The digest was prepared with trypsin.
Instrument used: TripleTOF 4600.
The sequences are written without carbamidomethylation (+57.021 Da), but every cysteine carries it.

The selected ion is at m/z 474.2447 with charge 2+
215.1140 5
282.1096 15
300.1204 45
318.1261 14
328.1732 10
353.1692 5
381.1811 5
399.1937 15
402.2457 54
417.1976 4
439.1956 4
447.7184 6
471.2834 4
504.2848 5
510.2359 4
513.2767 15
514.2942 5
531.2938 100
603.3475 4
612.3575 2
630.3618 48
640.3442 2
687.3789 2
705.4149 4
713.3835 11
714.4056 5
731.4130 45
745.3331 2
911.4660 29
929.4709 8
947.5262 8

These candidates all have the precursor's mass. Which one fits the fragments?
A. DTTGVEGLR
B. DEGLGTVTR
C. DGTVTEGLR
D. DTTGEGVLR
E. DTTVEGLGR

Result: E, DTTVEGLGR. The b and y ions that match come to 3 for A, 0 for B, 0 for C, 3 for D and 6 for E.

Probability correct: 0.99
Peak identities: y2-NH3 (215.1140), b3-H2O (300.1204), b3 (318.1261), b4-H2O (399.1937), y4 (402.2457), b4 (417.1976), y5-H2O (513.2767), y5 (531.2938), y6-H2O (612.3575), y6 (630.3618), y7-H2O (713.3835), y7 (731.4130)